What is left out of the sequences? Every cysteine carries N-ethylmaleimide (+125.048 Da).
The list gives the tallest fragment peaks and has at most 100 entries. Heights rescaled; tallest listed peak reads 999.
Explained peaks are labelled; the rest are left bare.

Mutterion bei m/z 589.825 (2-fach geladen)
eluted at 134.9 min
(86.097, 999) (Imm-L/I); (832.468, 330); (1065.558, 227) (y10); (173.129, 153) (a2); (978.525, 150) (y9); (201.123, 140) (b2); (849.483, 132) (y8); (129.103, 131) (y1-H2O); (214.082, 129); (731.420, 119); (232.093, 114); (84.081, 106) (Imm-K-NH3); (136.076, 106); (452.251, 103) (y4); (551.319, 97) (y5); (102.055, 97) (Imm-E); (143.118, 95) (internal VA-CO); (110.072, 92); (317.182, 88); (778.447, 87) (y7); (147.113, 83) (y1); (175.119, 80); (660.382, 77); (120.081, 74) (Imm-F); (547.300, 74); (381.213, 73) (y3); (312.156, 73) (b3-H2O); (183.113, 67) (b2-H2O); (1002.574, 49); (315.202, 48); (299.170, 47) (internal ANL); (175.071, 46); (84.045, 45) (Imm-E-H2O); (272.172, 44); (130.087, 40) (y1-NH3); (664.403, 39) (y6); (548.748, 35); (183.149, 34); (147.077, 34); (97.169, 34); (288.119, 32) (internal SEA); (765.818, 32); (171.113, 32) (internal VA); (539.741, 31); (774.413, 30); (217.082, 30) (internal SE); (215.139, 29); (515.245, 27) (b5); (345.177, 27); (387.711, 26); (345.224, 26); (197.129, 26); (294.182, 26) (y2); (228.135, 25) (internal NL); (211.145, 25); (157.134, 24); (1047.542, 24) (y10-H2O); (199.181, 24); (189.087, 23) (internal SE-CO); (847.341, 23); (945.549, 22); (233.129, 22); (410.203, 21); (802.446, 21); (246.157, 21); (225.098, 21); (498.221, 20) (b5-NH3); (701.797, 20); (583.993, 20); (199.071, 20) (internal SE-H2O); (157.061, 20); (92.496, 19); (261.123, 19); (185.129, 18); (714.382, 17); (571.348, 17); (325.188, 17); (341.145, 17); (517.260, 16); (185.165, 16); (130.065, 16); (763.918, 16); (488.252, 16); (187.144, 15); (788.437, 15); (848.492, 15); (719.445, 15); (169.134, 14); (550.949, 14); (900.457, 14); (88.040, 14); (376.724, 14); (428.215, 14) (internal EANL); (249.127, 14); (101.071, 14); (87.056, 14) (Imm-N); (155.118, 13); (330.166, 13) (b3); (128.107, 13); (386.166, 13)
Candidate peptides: {"ISEANLVASFK": "99%"}
Modified residues: none
Elemental formula: C53H87N13O17
Calculated monoisotopic mass: 1177.6343 Da
Explained intensity: 58%
Backbone bonds with an ion: 10 of 10
Observed mass: 1177.635 Da
Order taken from the database: none

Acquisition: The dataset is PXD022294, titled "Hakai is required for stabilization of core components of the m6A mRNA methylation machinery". organism=Drosophila melanogaster. Recorded for this sample: strain: S2R+; material: cells; genotype: control knockdown (lacZ dsRNA). The enzyme used for digestion was trypsin. Instrument used: Q Exactive Plus. Fragmentation used: HCD.